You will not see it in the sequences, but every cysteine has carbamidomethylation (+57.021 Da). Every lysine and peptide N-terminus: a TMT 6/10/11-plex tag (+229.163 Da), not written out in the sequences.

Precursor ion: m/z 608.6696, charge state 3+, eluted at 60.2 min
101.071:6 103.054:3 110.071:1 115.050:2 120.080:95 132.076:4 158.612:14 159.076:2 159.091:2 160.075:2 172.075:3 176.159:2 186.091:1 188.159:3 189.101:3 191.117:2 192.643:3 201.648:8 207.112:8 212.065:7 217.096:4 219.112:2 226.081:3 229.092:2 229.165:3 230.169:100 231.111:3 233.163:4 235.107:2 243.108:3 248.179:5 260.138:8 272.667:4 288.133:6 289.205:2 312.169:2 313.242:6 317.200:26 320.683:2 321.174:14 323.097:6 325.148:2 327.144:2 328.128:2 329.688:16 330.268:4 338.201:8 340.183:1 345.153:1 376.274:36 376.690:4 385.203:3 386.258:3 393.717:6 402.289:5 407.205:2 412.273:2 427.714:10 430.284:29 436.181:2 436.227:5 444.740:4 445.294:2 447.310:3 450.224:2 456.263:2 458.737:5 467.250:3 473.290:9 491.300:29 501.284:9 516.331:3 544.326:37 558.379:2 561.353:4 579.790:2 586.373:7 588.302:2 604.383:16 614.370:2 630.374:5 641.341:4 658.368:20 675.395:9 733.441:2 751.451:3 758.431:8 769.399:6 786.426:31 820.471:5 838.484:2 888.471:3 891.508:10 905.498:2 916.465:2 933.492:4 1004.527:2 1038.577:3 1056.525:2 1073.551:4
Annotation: 376.274 [y1], 491.300 [y2], 604.383 [y3], 751.451 [y4], 820.471 [y5], 891.508 [y6], 1038.577 [y7], 317.200 [b1], 430.284 [b2], 544.326 [b3], 658.368 [b4], 786.426 [b5], 933.492 [b6], 1004.527 [b7], 1073.551 [b8], 473.290 [y2-H2O], 586.373 [y3-H2O], 733.441 [y4-H2O], 412.273 [b2-H2O], 641.341 [b4-NH3], 769.399 [b5-NH3], 916.465 [b6-NH3], 1056.525 [b8-NH3], 289.205 [a1], 402.289 [a2], 516.331 [a3], 630.374 [a4], 758.431 [a5], 905.498 [a6], 189.101 [int S[-18.0106]F-CO], 191.117 [int FA-CO], 217.096 [int S[-18.0106]F], 219.112 [int FA], 229.092 [int NN], 243.108 [int NQ], 288.133 [int FAS[-18.0106]], 101.071 [Imm-Q], 120.080 [Imm-F], 230.169 [tag ion]
ID: SLNNQFAS[-18.0106]FIDK [90%]
Bond coverage: 11 of 11; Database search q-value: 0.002; Observed mass: 1822.987 Da

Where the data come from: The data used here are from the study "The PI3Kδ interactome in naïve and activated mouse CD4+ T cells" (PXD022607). Taxon: Mus musculus. The sample: material: CD4+ T cell blasts; extract: streptavidin affinity purification; mixed: p110δ-AviTag vs control pull-down, unstimulated vs TCR-stimulated. Proteolysis: trypsin. Fragmentation: HCD; instrument: Q Exactive Plus.